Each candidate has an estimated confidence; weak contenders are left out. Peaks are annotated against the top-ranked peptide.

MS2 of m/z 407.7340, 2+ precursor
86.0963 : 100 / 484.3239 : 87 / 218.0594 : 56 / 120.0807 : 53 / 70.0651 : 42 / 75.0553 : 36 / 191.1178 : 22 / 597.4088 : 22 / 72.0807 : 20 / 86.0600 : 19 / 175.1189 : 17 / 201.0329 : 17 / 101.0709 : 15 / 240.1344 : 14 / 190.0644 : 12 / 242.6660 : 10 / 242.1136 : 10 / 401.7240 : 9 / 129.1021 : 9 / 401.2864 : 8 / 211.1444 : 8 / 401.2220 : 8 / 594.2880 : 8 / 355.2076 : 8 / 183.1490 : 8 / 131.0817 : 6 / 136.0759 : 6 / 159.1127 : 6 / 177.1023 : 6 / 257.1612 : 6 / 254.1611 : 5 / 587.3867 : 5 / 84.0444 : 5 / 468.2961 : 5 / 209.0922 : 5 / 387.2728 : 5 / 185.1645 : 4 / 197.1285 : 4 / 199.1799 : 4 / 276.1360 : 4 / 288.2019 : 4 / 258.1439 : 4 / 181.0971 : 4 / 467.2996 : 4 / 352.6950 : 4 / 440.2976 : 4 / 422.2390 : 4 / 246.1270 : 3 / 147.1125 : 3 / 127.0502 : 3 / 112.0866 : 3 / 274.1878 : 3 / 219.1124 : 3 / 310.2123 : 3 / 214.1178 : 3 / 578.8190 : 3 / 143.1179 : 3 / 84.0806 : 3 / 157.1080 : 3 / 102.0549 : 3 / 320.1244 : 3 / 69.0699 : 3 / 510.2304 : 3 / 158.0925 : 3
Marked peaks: 175.1189 y1, 274.1878 y2, 387.2728 y3, 484.3239 y4, 242.6660 y4^2, 597.4088 y5, 218.0594 b2, 157.1080 y1-18, 158.0925 y1-17, 257.1612 y2-17, 467.2996 y4-17, 190.0644 a2, 183.1490 internal-LP-28, 211.1444 internal-LP, 310.2123 internal-PIV, 70.0651 imm(P), 72.0807 imm(V), 86.0963 imm(L/I), 112.0866 imm(R-17)
Proposed sequence: GC[Carbamidomethyl]LPIVR [high]
Modified residues: carbamidomethylation on C2 | Theoretical neutral mass: 813.4531 Da | Precursor error: +0.4 ppm | Intensity explained: 53% | Bond coverage: 5 of 6 | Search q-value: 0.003 | Neutral mass: 813.453 Da | Termini: one end was not made by the enzyme | Stretches of unproven order: G1-C2

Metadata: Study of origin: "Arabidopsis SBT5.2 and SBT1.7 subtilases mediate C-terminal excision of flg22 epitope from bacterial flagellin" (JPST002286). Sample details: organism: Arabidopsis thaliana; strain: Columbia; material: leaf apoplastic fluid; genotype: wild type; extract: Lys-C/trypsin digest. Enzymatic digestion was performed using trypsin. Setup: Q Exactive, HCD.